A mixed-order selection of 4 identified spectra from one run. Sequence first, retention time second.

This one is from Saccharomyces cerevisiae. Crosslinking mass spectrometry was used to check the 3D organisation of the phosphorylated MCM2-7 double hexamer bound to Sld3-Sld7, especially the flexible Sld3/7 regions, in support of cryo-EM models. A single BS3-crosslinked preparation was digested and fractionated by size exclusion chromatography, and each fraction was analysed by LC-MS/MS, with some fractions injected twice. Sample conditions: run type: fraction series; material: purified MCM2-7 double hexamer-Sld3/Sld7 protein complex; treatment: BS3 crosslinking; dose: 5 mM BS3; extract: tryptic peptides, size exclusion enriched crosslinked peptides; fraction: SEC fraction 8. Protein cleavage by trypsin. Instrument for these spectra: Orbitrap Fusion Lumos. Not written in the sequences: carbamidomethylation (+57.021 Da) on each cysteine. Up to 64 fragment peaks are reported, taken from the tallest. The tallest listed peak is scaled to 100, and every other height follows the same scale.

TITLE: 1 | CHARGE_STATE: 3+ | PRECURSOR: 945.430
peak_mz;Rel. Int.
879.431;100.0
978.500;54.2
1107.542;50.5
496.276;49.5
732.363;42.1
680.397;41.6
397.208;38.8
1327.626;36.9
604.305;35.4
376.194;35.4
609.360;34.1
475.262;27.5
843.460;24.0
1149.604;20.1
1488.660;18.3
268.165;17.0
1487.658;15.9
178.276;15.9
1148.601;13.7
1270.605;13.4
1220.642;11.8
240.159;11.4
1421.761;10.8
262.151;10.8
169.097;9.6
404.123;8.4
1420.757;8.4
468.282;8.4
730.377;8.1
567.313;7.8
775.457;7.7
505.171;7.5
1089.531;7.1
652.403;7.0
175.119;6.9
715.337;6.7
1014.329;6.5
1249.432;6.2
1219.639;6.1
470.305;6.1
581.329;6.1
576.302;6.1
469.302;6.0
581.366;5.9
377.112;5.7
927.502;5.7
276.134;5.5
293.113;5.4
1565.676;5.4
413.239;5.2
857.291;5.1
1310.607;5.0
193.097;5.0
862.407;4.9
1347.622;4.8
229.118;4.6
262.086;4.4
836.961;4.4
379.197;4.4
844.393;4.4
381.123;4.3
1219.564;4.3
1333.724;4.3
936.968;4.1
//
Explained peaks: 169.097 (b2+); 175.119 (y1+); 229.118 (VE internal); 262.086 (TC internal); 262.151 (y2+); 268.165 (b3+); 276.134 (FQ internal); 293.113 (YE internal); 376.194 (y3+); 377.112 (TCD internal); 379.197 (b4-H2O+); 381.123 (CGY internal); 397.208 (b4+); 404.123 (CDQ internal); 413.239 (EVIA internal); 468.282 (a5+); 475.262 (y4+); 496.276 (b5+); 505.171 (TCDQ internal); 581.366 (a6+); 604.305 (y5+); 609.360 (b6+); 652.403 (a7+); 680.397 (b7+); 715.337 (y6-NH3+); 732.363 (y6+); 843.460 (b8+); 862.407 (y7-NH3+); 879.431 (y7+); 978.500 (y8+); 1089.531 (y9-H2O+); 1107.542 (y9+); 1219.564 (b11+); 1270.605 (y10+); 1310.607 (y11-NH3+); 1327.626 (y11+); 1347.622 (b12+); 1487.658 (y12+); 1488.660 (y12+ isotope)
Ranked matches: {"PAVEVIAYTCDQCGYEVFQEVNSR": 0.99}
Recorded at 71.5 min

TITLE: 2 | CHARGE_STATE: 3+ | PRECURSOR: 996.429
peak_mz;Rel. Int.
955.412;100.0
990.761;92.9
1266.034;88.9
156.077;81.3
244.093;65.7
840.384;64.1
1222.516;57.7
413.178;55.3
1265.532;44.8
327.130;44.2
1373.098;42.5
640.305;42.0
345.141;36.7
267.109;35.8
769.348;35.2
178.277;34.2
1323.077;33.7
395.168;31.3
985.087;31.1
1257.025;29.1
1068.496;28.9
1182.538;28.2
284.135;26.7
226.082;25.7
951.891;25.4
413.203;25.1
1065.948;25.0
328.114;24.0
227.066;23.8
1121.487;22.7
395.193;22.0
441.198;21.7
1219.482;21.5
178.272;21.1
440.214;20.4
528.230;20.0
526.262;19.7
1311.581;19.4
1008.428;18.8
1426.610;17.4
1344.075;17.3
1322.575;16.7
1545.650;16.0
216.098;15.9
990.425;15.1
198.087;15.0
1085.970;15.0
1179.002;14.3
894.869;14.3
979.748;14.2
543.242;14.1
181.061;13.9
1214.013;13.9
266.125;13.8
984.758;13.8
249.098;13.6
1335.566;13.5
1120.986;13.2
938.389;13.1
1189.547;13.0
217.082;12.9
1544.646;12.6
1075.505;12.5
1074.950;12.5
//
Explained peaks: 156.077 (y1+); 198.087 (y3-H2O++); 216.098 (a2+); 217.082 (DT internal); 226.082 (b2-H2O+); 227.066 (b2-NH3+); 244.093 (b2+); 266.125 (y2-H2O+); 267.109 (y2-NH3+); 284.135 (y2+); 327.130 (b3-H2O+); 328.114 (b3-NH3+); 345.141 (b3+); 395.168 (y3-H2O+); 413.178 (y3+); 440.214 (b4-H2O+); 441.198 (b4-NH3+); 526.262 (y4+); 528.230 (b5-NH3+); 640.305 (y5+); 769.348 (y6+); 840.384 (y7+); 894.869 (b16-NH3++); 938.389 (y8-NH3+); 951.891 (b17-NH3++); 955.412 (y8+); 990.425 (prec-H2O+++); 990.761 (prec-NH3+++); 1008.428 (b18-NH3++); 1065.948 (b19-NH3++); 1068.496 (y9+); 1075.505 (b10+); 1120.986 (y19++); 1121.487 (y19++ isotope); 1182.538 (y10+); 1189.547 (b11+); 1222.516 (b22-H2O++); 1257.025 (y22-NH3++); 1265.532 (y22++); 1266.034 (y22++ isotope); 1311.581 (y11+); 1344.075 (b24-NH3++); 1426.610 (y12+); 1544.646 (b14-NH3+); 1545.650 (b14-NH3+ isotope)
Ranked matches: {"QDTLSSDATRNENEDENLDAENIEQH": 0.99}
Recorded at 32.8 min

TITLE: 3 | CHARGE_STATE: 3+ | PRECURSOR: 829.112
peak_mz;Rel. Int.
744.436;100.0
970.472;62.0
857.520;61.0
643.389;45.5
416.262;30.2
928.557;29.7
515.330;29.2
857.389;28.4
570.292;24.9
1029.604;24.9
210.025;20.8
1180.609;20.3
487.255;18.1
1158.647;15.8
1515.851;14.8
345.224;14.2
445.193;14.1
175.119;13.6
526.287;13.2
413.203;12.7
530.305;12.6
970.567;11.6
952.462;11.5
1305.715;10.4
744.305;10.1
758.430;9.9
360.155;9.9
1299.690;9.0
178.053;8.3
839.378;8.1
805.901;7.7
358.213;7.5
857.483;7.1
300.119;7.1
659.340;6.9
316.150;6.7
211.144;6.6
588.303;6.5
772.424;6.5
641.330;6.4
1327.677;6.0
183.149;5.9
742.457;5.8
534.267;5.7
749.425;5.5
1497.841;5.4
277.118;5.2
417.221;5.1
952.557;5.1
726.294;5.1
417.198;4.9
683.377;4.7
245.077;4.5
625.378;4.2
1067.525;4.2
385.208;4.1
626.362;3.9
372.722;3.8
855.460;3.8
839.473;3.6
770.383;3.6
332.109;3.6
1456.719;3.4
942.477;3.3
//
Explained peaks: 175.119 (y1+); 183.149 (IP-CO internal); 211.144 (IP internal); 245.077 (DE internal); 277.118 (FE internal); 300.119 (PSD internal); 316.150 (b3+); 332.109 (SDE internal); 345.224 (y2+); 358.213 (PLF internal); 372.722 (y6++); 413.203 (PSDI internal); 416.262 (y3+); 417.198 (a4+); 445.193 (b4+); 487.255 (PLFE internal); 515.330 (y4+); 526.287 (PSDII internal); 588.303 (PLFET internal); 626.362 (y5-NH3+); 643.389 (y5+); 659.340 (PLFETA internal); 726.294 (b7-H2O+); 744.305 (b7+); 744.436 (y6+); 749.425 (y13-H2O++); 758.430 (y13++); 839.378 (b8-H2O+); 857.389 (b8+); 857.520 (y7+); 928.557 (y8+); 942.477 (a9+); 952.462 (b9-H2O+); 970.472 (b9+); 1029.604 (y9+); 1067.525 (b10+); 1158.647 (y10+); 1180.609 (b11+); 1299.690 (a12+); 1305.715 (y11+); 1327.677 (b12+); 1456.719 (b13+); 1497.841 (y13-H2O+); 1515.851 (y13+)
Ranked matches: {"LSDEPSDIIPLFETAITQVAK[Acetyl]R": 0.90}
Recorded at 105.9 min

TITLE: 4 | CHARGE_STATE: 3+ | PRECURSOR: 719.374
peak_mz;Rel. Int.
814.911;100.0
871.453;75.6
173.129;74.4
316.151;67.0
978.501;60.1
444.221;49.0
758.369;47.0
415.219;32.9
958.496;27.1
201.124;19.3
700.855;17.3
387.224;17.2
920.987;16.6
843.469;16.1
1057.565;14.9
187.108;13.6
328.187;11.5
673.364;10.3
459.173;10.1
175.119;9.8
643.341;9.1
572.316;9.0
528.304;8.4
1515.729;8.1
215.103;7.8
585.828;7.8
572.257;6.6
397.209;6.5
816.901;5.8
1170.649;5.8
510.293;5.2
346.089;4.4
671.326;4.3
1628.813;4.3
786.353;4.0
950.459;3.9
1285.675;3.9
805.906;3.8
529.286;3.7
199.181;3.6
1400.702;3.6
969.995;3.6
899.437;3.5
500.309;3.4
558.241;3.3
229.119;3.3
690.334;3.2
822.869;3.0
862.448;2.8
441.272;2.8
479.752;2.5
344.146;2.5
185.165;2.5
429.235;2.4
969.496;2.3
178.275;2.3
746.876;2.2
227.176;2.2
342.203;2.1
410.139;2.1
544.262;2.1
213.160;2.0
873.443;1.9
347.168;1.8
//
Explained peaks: 173.129 (a2+); 175.119 (y1+); 185.165 (VI-CO internal); 187.108 (DV-CO internal); 199.181 (IL-CO internal); 201.124 (b2+); 213.160 (VI internal); 215.103 (DV internal); 227.176 (IL internal); 229.119 (ID internal); 316.151 (b3+); 328.187 (IDV internal); 342.203 (ILD internal); 344.146 (LDD internal); 346.089 (DDD internal); 347.168 (y3+); 387.224 (a4+); 397.209 (b4-H2O+); 415.219 (b4+); 441.272 (IDVI internal); 444.221 (y4+); 459.173 (LDDD internal); 479.752 (y8++); 500.309 (a5+); 510.293 (b5-H2O+); 528.304 (b5+); 529.286 (y9++); 572.316 (y5+); 585.828 (y10++); 643.341 (y11++); 673.364 (y6+); 700.855 (y12++); 758.369 (y13++); 805.906 (y14-H2O++); 814.911 (y14++); 843.469 (y7+); 862.448 (y15-H2O++); 920.987 (y16++); 958.496 (y8+); 969.496 (y17-H2O++); 969.995 (y17-NH3++); 978.501 (y17++); 1057.565 (y9+); 1170.649 (y10+); 1285.675 (y11+); 1400.702 (y12+); 1515.729 (y13+); 1628.813 (y14+)
Ranked matches: {"SIDVILDDDLVDK[Acetyl]TKPGDR": 0.90}
Recorded at 61.7 min